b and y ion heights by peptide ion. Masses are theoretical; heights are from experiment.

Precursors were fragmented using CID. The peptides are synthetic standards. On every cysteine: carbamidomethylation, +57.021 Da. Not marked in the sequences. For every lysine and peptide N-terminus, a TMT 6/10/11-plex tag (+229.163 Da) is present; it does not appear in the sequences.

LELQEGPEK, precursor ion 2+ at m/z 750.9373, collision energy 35
> (659.3926, 100) (y4)
> (842.4821, 80) (b5)
> (472.2969, 58) (b2)
> (713.4395, 54) (b4)
> (1029.5778, 48) (y7)
> (899.5035, 47) (b6)
> (376.2757, 44) (y1)
> (788.4351, 41) (y5)
> (1125.5989, 41) (b8)
> (602.3711, 32) (y3)
> (1158.6204, 31) (y8)
> (585.3809, 27) (b3)
> (343.2543, 21) (b1)
> (916.4937, 18) (y6)
> (505.3183, 5) (y2)
> (996.5563, 3) (b7)
> (330.1999, 1) (y4++)
> (515.2925, 1) (y7++)

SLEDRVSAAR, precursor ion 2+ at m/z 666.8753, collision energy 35
> (659.3947, 100) (y6)
> (674.3558, 75) (b4)
> (559.3289, 28) (b3)
> (503.2936, 26) (y5)
> (579.8195, 25) (b9++)
> (1158.6316, 18) (b9)
> (774.4217, 12) (y7)
> (317.1932, 4) (y3)
> (430.2863, 4) (b2)
> (508.7778, 4) (y9++)
> (830.4570, 4) (b5)
> (330.2010, 3) (y6++)
> (404.2252, 3) (y4)
> (387.7145, 2) (y7++)
> (544.3009, 2) (b8++)
> (903.4643, 2) (y8)
> (929.5254, 2) (b6)
> (1016.5574, 2) (b7)
> (1087.5945, 2) (b8)
> (415.7321, 1) (b5++)
> (452.2358, 1) (y8++)

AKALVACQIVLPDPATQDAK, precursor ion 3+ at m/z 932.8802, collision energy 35
> (813.5125, 100) (b11++)
> (756.9705, 94) (b10++)
> (1171.6156, 64) (y9)
> (707.4362, 42) (b9++)
> (1172.7225, 31) (b7)
> (650.8942, 20) (b8++)
> (959.5359, 14) (y7)
> (586.8649, 11) (b7++)
> (1284.6997, 10) (y10)
> (642.8535, 6) (y10++)
> (919.5523, 5) (b13++)
> (1383.7681, 5) (y11)
> (1626.0177, 5) (b11)
> (447.3128, 4) (y2)
> (480.2716, 4) (y7++)
> (791.4460, 3) (y5)
> (376.2757, 2) (y1)
> (471.3311, 2) (b5++)
> (562.3398, 2) (y3)
> (690.3984, 2) (y4)
> (748.9297, 2) (y12++)
> (941.6548, 2) (b5)
> (1074.5629, 2) (y8)
> (1175.6638, 2) (b18++)
> (1413.8652, 2) (b9)
> (1512.9336, 2) (b10)
> (692.3877, 1) (y11++)
> (842.5864, 1) (b4)
> (862.4832, 1) (y6)
> (1012.6919, 1) (b6)
> (1211.1824, 1) (b19++)
> (1300.7811, 1) (b8)

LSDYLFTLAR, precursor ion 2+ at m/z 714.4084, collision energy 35
> (883.5036, 100) (y7)
> (545.3132, 94) (b3)
> (1085.5626, 36) (y9)
> (821.4606, 31) (b5)
> (968.5291, 16) (b6)
> (1253.6979, 15) (b9)
> (343.2543, 14) (b1)
> (1069.5768, 14) (b7)
> (998.5306, 9) (y8)
> (430.2863, 7) (b2)
> (607.3562, 7) (y5)
> (1182.6608, 6) (b8)
> (460.2878, 4) (y4)
> (708.3766, 4) (b4)
> (720.4403, 3) (y6)
> (359.2401, 2) (y3)
> (246.1561, 1) (y2)
> (442.2554, 1) (y7++)

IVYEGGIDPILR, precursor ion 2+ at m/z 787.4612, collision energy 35
> (498.3398, 100) (y4)
> (1076.5825, 80) (b8)
> (734.4286, 10) (b4)
> (840.4938, 7) (y8)
> (343.2543, 6) (b1)
> (442.3227, 6) (b2)
> (1231.6681, 6) (y11)
> (1132.5997, 5) (y10)
> (605.3860, 4) (b3)
> (961.5556, 3) (b7)
> (848.4716, 2) (b6)
> (969.5364, 2) (y9)
> (1399.8035, 2) (b11)
> (1286.7194, 1) (b10)

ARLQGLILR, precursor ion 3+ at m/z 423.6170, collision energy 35
> (491.3240, 100) (b7++)
> (547.8660, 68) (b8++)
> (571.3926, 47) (y5)
> (434.7820, 40) (b6++)
> (401.2871, 35) (y3)
> (175.1190, 28) (y1)
> (288.2030, 16) (y2)
> (514.3712, 13) (y4)
> (229.1579, 12) (b2++)
> (378.2399, 12) (b5++)
> (570.3925, 9) (b3)
> (868.5566, 8) (b6)
> (981.6407, 8) (b7)
> (699.4512, 7) (y6)
> (301.2073, 4) (b1)
> (812.5353, 4) (y7)
> (285.6999, 3) (b3++)
> (350.2292, 3) (y6++)
> (201.1472, 1) (y3++)
> (406.7713, 1) (y7++)
> (484.8218, 1) (y8++)